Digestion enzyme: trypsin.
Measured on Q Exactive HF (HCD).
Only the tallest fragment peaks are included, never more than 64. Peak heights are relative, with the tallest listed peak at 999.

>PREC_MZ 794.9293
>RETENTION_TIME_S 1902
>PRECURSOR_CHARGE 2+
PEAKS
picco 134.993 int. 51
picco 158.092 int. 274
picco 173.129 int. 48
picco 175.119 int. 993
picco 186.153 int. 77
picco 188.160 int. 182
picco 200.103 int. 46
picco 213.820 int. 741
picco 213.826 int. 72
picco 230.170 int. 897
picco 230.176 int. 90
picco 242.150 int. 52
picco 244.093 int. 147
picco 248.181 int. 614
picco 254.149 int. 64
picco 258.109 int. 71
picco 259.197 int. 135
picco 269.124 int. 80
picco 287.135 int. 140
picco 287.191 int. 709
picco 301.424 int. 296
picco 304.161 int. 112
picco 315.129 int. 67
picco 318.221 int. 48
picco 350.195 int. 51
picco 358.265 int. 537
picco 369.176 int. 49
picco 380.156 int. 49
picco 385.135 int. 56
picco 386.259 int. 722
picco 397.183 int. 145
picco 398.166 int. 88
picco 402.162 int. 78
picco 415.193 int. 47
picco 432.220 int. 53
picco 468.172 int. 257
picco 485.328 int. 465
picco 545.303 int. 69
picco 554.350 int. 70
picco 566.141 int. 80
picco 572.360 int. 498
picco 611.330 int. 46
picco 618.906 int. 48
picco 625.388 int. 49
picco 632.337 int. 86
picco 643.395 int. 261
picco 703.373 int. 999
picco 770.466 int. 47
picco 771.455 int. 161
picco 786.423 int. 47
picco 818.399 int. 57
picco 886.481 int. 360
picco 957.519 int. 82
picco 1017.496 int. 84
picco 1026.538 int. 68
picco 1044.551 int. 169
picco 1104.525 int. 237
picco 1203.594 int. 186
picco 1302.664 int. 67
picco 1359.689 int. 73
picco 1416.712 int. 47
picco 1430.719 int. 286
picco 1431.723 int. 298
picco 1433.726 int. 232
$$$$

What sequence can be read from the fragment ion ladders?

The precursor m/z of 794.9293 at charge 2+ translates to a neutral mass of 1587.844 Da.

The y series is read from the C-terminus and starts from water plus a proton (19.018):
y1 175.119: +156.101 = R
y2 304.161: +129.042 = E
y3 432.220: +128.059 = Q
y4 545.303: +113.083 = L/I
y5 632.337: +87.034 = S
y6 703.373: +71.036 = A
y7 818.399: +115.026 = D
y9 1017.496: +199.097 = a gap that may be A + Q (this step gives no order)
y10 1104.525: +87.029 = S
y11 1203.594: +99.069 = V
y12 1302.664: +99.070 = V
Step from the final y ion to the whole peptide (MH+): 286.19 = G with the terminal +229.16

Start at 1.007 (a proton) and follow the b series from the N-terminus:
b1 287.191: +286.184 = G with the terminal +229.16
b2 386.259: +99.068 = V
b3 485.328: +99.069 = V
b4 572.360: +87.032 = S
b5 643.395: +71.035 = A
b6 771.455: +128.060 = Q
b7 886.481: +115.026 = D
b8 957.519: +71.038 = A
b9 1044.551: +87.032 = S

The assignment is (+229.16)-GVVSAQDASLQER, and calculation gives its mass as 1587.842 Da. The ladders do not distinguish L from I.

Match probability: 0.99
Fragment assignments: 703.373 is y6; 175.119 is y1; 230.170 is cleaved tag; 386.259 is b2; 287.191 is b1; 358.265 is a2; 572.360 is b4; 485.328 is b3; 886.481 is b7; 158.092 is y1-17; 643.395 is b5; 1104.525 is y10; 1203.594 is y11; 1044.551 is b9; 771.455 is b6; 244.093 is internal-QD; 287.135 is y2-17; 259.197 is a1; 304.161 is y2; 632.337 is y5; 1017.496 is y9; 957.519 is b8; 402.162 is internal-SAQD; 258.109 is internal-QE; 554.350 is b4-18; 545.303 is y4; 1026.538 is b9-18; 315.129 is internal-AQD; 1302.664 is y12; 818.399 is y7; 432.220 is y3; 242.150 is internal-LQ; 625.388 is b5-18; 415.193 is y3-17; 200.103 is internal-AQ